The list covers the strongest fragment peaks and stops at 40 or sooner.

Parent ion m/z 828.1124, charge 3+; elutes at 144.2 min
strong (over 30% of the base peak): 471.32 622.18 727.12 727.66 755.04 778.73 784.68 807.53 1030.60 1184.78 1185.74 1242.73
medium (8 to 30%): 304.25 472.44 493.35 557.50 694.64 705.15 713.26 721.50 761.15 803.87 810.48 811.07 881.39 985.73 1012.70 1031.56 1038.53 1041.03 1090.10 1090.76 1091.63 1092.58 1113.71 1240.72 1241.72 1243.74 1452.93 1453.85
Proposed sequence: (+304.21)-YLLQYQEPIPC(+57.02)EQLVTAL
Certainty: 90%
PTMs: a TMTpro tag on the N-terminus and carbamidomethylation on C11
Formula: C108[13C]7H181N23[15N]2O33S
Calculated mass: 2481.3150 Da
Precursor error: +0.2 ppm
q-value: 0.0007
Taxon: Mus musculus
Specificity: one end was not made by the enzyme
Marked peaks:
304.25: y3
493.35: b5 2+
557.50: b6 2+
694.64: b3
727.12: b9 2+
985.73: b5
1030.60: y9
1031.56: y9 isotope
1041.03: b14 2+
1090.10: b15 2+
1113.71: b6
1240.72: y11
1242.73: b7
1243.74: b7 isotope
1452.93: b9
1453.85: b9 isotope

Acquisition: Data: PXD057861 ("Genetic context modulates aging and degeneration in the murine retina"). The sample was obtained from Mus musculus. Experimental condition: material: retina; mixed conditions: nine mouse strains at 4, 12 and 18 months, both sexes, plus pooled carrier channel. Proteins were cut into peptides with trypsin. Data were collected with CID fragmentation on Orbitrap Eclipse. Expect fragment mass errors of up to 0.5 m/z.